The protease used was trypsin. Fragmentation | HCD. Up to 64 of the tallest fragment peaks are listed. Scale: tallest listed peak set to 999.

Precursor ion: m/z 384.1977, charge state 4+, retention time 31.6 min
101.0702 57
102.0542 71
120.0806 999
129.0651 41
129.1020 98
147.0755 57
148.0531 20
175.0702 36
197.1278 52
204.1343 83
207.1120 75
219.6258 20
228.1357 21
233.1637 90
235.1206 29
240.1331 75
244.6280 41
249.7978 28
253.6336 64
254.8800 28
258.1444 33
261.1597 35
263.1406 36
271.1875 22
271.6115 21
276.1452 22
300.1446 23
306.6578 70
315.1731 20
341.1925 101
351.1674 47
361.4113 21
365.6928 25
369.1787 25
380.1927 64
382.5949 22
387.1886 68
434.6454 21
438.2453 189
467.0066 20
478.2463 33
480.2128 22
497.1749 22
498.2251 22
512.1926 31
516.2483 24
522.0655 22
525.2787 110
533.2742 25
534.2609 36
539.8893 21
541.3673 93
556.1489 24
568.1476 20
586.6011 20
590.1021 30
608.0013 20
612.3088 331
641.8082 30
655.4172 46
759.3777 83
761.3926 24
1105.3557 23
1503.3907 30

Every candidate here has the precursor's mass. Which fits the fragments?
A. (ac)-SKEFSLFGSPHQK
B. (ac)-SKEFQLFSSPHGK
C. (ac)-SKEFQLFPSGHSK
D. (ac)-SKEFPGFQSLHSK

(ac)-SKEFQLFSSPHGK (B). Matched b and y fragment ions: 3 for A, 13 for B, 7 for C and 3 for D.

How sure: almost certain, 99%
Peak assignments:
y2+ +GK 204.13
y3+ +H 341.19
y4+ +P 438.25
y4++ 219.63
y5+ +S 525.28
y5++ 263.14
y6+ +S 612.31
y6++ 306.66
y7+ +F 759.38
y7++ 380.19
b2+ +(ac)-SK 258.14
b3+ +E 387.19
b4+ +F 534.26
y1-H2O+ 129.10
b2-H2O+ 240.13
b3-H2O+ 369.18
b4-H2O+ 516.25
a1+ 102.05
internal-SS-CO 147.08
internal-SS 175.07
internal-LF-CO 233.16
internal-PH 235.12
internal-LF 261.16
internal-KEFQ 533.27
immonium Q 101.07
immonium F 120.08